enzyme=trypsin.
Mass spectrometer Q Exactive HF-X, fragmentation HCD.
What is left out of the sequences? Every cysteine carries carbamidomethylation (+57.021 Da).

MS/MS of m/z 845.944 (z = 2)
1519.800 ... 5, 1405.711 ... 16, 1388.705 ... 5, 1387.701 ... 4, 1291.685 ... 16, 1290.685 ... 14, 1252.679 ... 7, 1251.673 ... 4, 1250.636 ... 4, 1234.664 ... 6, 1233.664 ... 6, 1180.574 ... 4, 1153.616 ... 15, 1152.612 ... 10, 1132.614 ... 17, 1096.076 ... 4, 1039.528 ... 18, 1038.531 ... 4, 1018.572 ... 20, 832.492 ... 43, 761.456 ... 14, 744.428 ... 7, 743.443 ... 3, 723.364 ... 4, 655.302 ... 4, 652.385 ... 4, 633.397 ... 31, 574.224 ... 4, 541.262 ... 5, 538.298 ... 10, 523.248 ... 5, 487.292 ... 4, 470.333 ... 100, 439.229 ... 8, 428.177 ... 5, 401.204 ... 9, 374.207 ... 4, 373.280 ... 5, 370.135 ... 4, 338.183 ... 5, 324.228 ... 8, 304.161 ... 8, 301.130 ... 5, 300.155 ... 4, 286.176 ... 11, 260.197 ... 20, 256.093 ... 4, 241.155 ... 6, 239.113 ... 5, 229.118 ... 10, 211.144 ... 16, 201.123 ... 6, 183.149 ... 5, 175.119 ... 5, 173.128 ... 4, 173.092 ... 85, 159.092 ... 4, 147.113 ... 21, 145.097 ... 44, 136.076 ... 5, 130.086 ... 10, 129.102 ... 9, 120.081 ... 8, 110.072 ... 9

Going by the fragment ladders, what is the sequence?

Precursor record: m/z 845.944 | charge 2+ | neutral mass 1689.873 Da.

y series read C-terminus first; origin at water plus a proton (19.018):
y1 147.113: +128.095 = K
y2 260.197: +113.084 = L/I
y3 373.280: +113.083 = L/I
y4 470.333: +97.053 = P
y5 633.397: +163.064 = Y
y6 761.456: +128.059 = Q
y7 832.492: +71.036 = A
y8 1018.572: +186.080 = W
y9 1132.614: +114.042 = N
y10 1233.664: +101.050 = T
y11 1290.685: +57.021 = G
y12 1405.711: +115.026 = D
From the end of the y ladder to the whole peptide (MH+): 285.17 = a gap, left open

The b ions, taken from the N-terminus, build up from a proton (1.007):
b2 173.092: +172.085 = a gap that may be A + T (this step gives no order)
b3 286.176: +113.084 = L/I
b4 401.204: +115.028 = D

Reading, N- to C-terminus: <gap 172.085>LDGTNWAQYPLLK (unresolved stretches are given as masses). L = Leu or Ile.

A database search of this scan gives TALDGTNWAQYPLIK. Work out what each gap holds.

Gap 172.085 -> TA (172.085)
Whole peptide: calculated 1689.873 Da, measured 1689.873.

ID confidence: 0.99
Matched peaks:
ion	m/z
y1-H2O	129.102
y1-NH3	130.086
immonium Y	136.076
a2	145.097
y1	147.113
immonium W	159.092
b2	173.092
internal-PL-CO	183.149
internal-LD-CO	201.123
internal-PL	211.144
internal-LD	229.118
y2	260.197
b3	286.176
internal-ALD	300.155
internal-NW	301.130
internal-PLI	324.228
y3	373.280
internal-YPL	374.207
b4	401.204
y4	470.333
internal-YPLI	487.292
b6-H2O	541.262
y5	633.397
b7-H2O	655.302
y6-NH3	744.428
y6	761.456
y7	832.492
y8	1018.572
y9	1132.614
y10	1233.664
y10 13C	1234.664
y11	1290.685
y11 13C	1291.685
y12-H2O	1387.701
y12-H2O 13C	1388.705
y12	1405.711